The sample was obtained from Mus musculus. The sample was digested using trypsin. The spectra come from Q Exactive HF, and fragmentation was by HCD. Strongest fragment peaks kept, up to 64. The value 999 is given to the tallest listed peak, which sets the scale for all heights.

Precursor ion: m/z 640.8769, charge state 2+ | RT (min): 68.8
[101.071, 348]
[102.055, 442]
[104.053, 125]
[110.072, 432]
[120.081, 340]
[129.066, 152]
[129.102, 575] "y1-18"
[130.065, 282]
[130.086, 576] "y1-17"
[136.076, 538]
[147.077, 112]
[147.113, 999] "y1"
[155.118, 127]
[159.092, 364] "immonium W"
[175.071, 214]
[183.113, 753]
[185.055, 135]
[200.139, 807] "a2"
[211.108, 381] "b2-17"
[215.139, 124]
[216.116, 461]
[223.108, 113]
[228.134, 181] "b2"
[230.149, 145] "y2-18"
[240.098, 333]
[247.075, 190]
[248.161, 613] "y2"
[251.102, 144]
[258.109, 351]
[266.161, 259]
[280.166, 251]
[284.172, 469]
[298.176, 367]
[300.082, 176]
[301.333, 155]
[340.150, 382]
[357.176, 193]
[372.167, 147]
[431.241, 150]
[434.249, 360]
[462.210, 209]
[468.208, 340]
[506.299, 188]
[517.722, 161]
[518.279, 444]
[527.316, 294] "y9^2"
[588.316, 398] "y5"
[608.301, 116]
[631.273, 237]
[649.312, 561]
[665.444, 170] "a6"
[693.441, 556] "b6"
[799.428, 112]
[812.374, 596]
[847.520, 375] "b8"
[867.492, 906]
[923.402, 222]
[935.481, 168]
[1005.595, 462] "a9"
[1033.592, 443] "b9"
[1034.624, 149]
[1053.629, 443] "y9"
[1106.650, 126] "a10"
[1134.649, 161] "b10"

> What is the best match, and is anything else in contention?
NIPRLVPGWTK, near certain, 99%

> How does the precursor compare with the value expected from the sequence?
theoretical_mz=640.8773; error=-0.7 ppm.

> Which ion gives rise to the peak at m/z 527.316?
m/z 527.316 is due to y9^2, that is, the last 9 residues (PRLVPGWTK), charge 2+.